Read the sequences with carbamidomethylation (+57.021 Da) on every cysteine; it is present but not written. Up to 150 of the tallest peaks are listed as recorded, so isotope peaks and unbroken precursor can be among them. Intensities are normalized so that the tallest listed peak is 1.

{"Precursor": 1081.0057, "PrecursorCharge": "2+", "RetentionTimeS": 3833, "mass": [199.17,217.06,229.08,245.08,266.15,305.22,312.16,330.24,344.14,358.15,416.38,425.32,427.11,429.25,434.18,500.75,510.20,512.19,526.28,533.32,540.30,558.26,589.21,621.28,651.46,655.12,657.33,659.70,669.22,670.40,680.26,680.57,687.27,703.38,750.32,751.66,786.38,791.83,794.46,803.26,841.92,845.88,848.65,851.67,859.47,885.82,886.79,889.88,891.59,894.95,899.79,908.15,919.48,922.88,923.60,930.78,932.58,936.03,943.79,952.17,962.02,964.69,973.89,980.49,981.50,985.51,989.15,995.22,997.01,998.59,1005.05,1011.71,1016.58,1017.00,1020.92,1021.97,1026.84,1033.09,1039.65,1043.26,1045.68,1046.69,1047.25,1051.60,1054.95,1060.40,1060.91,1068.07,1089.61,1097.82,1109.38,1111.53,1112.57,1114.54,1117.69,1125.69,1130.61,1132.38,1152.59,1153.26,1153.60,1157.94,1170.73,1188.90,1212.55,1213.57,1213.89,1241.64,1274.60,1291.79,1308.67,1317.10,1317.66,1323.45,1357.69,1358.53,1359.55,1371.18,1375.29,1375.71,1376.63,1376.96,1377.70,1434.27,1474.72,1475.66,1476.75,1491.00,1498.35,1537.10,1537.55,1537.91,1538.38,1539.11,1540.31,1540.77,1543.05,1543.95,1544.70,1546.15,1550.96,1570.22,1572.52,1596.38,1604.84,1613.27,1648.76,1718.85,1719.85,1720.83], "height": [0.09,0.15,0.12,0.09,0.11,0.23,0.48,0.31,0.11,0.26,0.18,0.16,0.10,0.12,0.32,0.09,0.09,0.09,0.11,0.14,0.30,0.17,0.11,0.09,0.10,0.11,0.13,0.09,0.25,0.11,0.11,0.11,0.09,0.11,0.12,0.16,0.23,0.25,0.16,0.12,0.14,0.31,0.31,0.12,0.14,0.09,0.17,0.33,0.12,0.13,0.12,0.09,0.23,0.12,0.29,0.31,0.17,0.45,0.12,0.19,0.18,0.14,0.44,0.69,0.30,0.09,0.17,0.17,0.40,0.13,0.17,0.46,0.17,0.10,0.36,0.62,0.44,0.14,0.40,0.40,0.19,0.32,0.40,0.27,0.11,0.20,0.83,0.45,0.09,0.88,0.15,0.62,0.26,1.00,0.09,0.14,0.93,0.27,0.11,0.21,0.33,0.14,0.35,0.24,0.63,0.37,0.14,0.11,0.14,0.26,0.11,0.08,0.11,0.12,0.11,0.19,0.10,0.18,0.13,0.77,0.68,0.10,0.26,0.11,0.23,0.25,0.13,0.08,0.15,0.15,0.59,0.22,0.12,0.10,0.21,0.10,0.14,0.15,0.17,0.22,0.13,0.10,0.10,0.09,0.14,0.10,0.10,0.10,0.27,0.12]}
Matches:
* ESLLDEVYTMGENFVEASK: almost certain
PTMs: none
Calculated mass: 2159.9933 Da
Mass error: +1.7 ppm
Explained intensity: 25%
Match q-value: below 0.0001
Precursor neutral mass: 2159.997 Da
Order taken from the database: E1-S2, A17-K19
Explained peaks: y12 1375.71 | y9 980.49 | y12 13C 1376.63 | y11 1212.55 | y10 1111.53 | b3-18 312.16 | y11 13C 1213.57 | y4 434.18 | b3 330.24 | b5-18 540.30 | y9 13C 981.50 | y8 923.60 | y10 13C 1112.57 | y13 13C 1475.66 | b6-18 669.22 | y13 1474.72 | b7 786.38 | y3 305.22 | b5 558.26 | b4-18 425.32 | y7 794.46 | b2 217.06 | y5 533.32 | y6 680.26 | b6-18 13C 670.40 | y15 1718.85 | b2-18 199.17 | b6 687.27

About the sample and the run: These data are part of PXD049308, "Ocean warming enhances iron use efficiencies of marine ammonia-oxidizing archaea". Organism: Nitrosopumilus maritimus SCM1. Experimental condition: strain: SCM1; material: whole cells; medium: trace metal clean medium with 1 mM ammonia. Digestion enzyme: trypsin. These spectra were measured on Orbitrap Fusion. Fragment m/z values are accurate only to about 0.5.